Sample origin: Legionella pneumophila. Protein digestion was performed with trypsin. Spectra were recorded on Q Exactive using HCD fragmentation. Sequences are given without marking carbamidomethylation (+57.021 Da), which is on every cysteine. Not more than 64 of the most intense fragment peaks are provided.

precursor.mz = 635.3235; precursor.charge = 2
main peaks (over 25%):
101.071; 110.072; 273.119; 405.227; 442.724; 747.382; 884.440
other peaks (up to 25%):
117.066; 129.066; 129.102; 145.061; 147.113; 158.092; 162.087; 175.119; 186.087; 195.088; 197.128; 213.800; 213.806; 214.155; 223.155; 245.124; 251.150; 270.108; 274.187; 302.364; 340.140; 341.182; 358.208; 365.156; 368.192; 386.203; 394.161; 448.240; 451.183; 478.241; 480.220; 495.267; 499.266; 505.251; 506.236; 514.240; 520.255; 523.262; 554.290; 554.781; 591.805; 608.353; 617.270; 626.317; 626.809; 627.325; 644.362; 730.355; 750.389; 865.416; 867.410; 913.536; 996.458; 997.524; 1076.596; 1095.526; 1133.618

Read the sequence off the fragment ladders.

Precursor at m/z 635.3235 and 2+, hence neutral mass 1268.632 Da.

y series (read from the C-terminus; start 19.018, water plus a proton):
y1 175.119: +156.101 = R
y2 274.187: +99.068 = V
y3 405.227: +131.040 = M
y4 520.255: +115.028 = D
y6 747.382: +227.127 = possibly A + R, or L/I + N, or Q + V
y7 884.440: +137.058 = H
y8 997.524: +113.084 = L/I
The last y ion falls 272.12 short of MH+, which corresponds to an unresolved gap

We read the b series from the N-terminus, starting from a proton (1.007):
b2 145.061: +144.054 = possibly G + S
b3 273.119: +128.058 = Q
b4 386.203: +113.084 = L/I
b5 523.262: +137.059 = H
b7 750.389: +227.127 = possibly A + R, or L/I + N, or Q + V
b8 865.416: +115.027 = D
b9 996.458: +131.042 = M
b10 1095.526: +99.068 = V
Spacing between the final b ion and MH+ minus water: 156.10 = R

Combined: <144.054>QLH<227.127>DMVR. These steps give only the mass of each gap. L is written for L/I.

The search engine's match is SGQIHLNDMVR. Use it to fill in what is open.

- SG: calculated 144.053, observed 144.054
- LN: calculated 227.127, observed 227.127
The whole peptide comes to 1268.630 Da, against 1268.632 measured.

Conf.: 99%
Fragment assignments: y7 884.440 | y6 747.382 | b3 273.119 | Q immonium 101.071 | y7^2 442.724 | y3 405.227 | H immonium 110.072 | y8 997.524 | y1 175.119 | b5 523.262 | a5 495.267 | b2 145.061 | IH internal 251.150 | y8^2 499.266 | b8 865.416 | parent-NH3^2 626.809 | b4 386.203 | y9-NH3^2 554.781 | IH-CO internal 223.155 | y4 520.255 | y9-H2O^2 554.290 | y10^2 591.805 | b9 996.458 | parent-H2O^2 626.317 | HLND internal 480.220 | a4 358.208 | y2 274.187 | GQ internal 186.087 | a2 117.066 | a3 245.124 | b10 1095.526 | y7-NH3 867.410 | b5-H2O 505.251 | y1-NH3 158.092 | y6-NH3 730.355 | b7 750.389 | y5-NH3 617.270 | b5-NH3 506.236 | b4-H2O 368.192